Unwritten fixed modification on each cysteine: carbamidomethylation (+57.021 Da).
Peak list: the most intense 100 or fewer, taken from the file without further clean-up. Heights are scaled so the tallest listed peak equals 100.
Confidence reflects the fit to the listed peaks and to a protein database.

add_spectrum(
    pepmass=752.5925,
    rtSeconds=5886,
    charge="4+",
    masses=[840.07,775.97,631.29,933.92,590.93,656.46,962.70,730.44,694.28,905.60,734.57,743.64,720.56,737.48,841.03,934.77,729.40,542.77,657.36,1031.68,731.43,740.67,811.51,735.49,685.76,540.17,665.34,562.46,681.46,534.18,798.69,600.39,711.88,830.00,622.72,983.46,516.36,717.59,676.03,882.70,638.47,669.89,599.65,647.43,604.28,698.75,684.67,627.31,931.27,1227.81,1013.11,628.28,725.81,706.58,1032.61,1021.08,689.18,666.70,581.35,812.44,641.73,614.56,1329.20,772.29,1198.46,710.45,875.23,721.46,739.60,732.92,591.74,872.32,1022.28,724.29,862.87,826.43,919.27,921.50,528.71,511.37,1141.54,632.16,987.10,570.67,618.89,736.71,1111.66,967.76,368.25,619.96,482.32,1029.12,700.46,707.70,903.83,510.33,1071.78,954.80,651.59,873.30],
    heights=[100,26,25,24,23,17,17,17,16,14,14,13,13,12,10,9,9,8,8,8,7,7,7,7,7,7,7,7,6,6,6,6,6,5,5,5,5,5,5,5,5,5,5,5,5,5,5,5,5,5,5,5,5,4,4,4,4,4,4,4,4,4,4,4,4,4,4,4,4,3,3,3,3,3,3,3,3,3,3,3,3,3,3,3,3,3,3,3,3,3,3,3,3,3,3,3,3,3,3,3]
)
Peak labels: 482.32 [y4]; 1031.68 [y9]; 1227.81 [y11]; 775.97 [y13++]; 840.07 [y15++]; 905.60 [y16++]; 933.92 [y17++]; 962.70 [y18++]; 772.29 [b7]; 983.46 [b9]; 542.77 [b10++]; 1141.54 [b11]; 1198.46 [b12]; 729.40 [b15++]; 590.93 [b12-H2O++]; 656.46 [b13-H2O++]; 720.56 [b15-H2O++]; 1032.61 [y9 13C]
What it could be: {"AFDHDEGPNTGGMGAYCPVPHISDDVLK(+8)": "very high, 99%"}
PTMs: a heavy SILAC label on K28; Error: +1.4 ppm; Intensity explained: 40%; Protein match: Phosphoribosylamine--glycine ligase (purD, P65895); Location: 214-241; Precursor neutral mass: 3006.341 Da; Order taken from the database: A1-G7, P8-N9, G14-A15, Y16-C17, P18-V19, P20-D24, D25-K28

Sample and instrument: The sample was sourced from Staphylococcus aureus subsp. aureus str. Newman. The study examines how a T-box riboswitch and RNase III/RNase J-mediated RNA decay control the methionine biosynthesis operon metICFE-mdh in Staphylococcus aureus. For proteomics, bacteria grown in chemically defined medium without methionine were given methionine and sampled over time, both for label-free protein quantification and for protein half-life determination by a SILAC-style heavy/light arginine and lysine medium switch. The sample was digested using trypsin. The spectra were recorded with CID fragmentation. Fragments were measured at unit resolution, so match them within 0.5 m/z.